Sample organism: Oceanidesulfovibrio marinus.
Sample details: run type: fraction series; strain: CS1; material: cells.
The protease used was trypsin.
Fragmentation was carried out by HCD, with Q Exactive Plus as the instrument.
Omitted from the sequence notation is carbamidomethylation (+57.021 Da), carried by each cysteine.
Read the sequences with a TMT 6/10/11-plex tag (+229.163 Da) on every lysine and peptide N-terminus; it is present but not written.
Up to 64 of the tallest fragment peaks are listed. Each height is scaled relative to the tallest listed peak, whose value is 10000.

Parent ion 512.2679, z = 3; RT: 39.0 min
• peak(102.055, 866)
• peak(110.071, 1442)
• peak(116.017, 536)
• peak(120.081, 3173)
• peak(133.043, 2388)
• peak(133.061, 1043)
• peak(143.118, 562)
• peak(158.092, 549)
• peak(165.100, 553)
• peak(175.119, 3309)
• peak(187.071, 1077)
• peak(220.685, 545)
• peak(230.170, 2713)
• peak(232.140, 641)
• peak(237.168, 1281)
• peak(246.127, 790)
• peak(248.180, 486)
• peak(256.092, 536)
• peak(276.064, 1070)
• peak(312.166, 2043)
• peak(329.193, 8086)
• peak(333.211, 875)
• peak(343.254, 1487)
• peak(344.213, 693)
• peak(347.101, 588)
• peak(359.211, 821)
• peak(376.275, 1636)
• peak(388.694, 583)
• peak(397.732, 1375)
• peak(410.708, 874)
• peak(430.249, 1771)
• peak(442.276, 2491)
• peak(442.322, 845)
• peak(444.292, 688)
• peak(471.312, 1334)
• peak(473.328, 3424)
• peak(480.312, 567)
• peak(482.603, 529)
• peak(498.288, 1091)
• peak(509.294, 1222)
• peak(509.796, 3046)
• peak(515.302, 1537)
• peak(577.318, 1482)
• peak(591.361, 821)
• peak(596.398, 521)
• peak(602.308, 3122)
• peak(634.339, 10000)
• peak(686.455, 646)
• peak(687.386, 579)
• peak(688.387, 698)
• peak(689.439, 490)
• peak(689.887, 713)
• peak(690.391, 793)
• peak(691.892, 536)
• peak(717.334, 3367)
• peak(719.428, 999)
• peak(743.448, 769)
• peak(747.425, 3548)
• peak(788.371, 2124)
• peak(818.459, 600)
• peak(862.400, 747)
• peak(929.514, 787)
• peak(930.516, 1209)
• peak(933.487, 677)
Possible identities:
1. EAFGLADCLPGR (very strong, 99%)
Elemental formula: C64[13C]4H108N17[15N]O20S
Theoretical neutral mass: 1533.7813 Da
Bond coverage: 11 of 11
Protein match: Glutamyl-tRNA reductase (hemA, A0A6P1ZJA1)
Protein positions: 21-32
Protein's organism: Oceanidesulfovibrio marinus
Residues the ladder does not order: none
Peak identities:
• peak(102.055, 866) <imm. E>
• peak(110.071, 1442) <n/a>
• peak(116.017, 536) <n/a>
• peak(120.081, 3173) <imm. F>
• peak(133.043, 2388) <imm. C(cam)>
• peak(133.061, 1043) <n/a>
• peak(143.118, 562) <n/a>
• peak(158.092, 549) <y1-NH3>
• peak(165.100, 553) <y3++>
• peak(175.119, 3309) <y1>
• peak(187.071, 1077) <int(AD)>
• peak(220.685, 545) <n/a>
• peak(230.170, 2713) <tag ion>
• peak(232.140, 641) <y2>
• peak(237.168, 1281) <n/a>
• peak(246.127, 790) <n/a>
• peak(248.180, 486) <n/a>
• peak(256.092, 536) <n/a>
• peak(276.064, 1070) <int(DC)>
• peak(312.166, 2043) <y3-NH3>
• peak(329.193, 8086) <y3>
• peak(333.211, 875) <n/a>
• peak(343.254, 1487) <n/a>
• peak(344.213, 693) <n/a>
• peak(347.101, 588) <int(ADC)>
• peak(359.211, 821) <b1>
• peak(376.275, 1636) <n/a>
• peak(388.694, 583) <n/a>
• peak(397.732, 1375) <n/a>
• peak(410.708, 874) <n/a>
• peak(430.249, 1771) <b2>
• peak(442.276, 2491) <y4>
• peak(442.322, 845) <n/a>
• peak(444.292, 688) <n/a>
• peak(471.312, 1334) <n/a>
• peak(473.328, 3424) <n/a>
• peak(480.312, 567) <n/a>
• peak(482.603, 529) <n/a>
• peak(498.288, 1091) <n/a>
• peak(509.294, 1222) <n/a>
• peak(509.796, 3046) <n/a>
• peak(515.302, 1537) <n/a>
• peak(577.318, 1482) <b3>
• peak(591.361, 821) <n/a>
• peak(596.398, 521) <n/a>
• peak(602.308, 3122) <y5>
• peak(634.339, 10000) <b4>
• peak(686.455, 646) <n/a>
• peak(687.386, 579) <n/a>
• peak(688.387, 698) <n/a>
• peak(689.439, 490) <n/a>
• peak(689.887, 713) <n/a>
• peak(690.391, 793) <n/a>
• peak(691.892, 536) <n/a>
• peak(717.334, 3367) <y6>
• peak(719.428, 999) <a5>
• peak(743.448, 769) <n/a>
• peak(747.425, 3548) <b5>
• peak(788.371, 2124) <y7>
• peak(818.459, 600) <b6>
• peak(862.400, 747) <n/a>
• peak(929.514, 787) <n/a>
• peak(930.516, 1209) <n/a>
• peak(933.487, 677) <b7>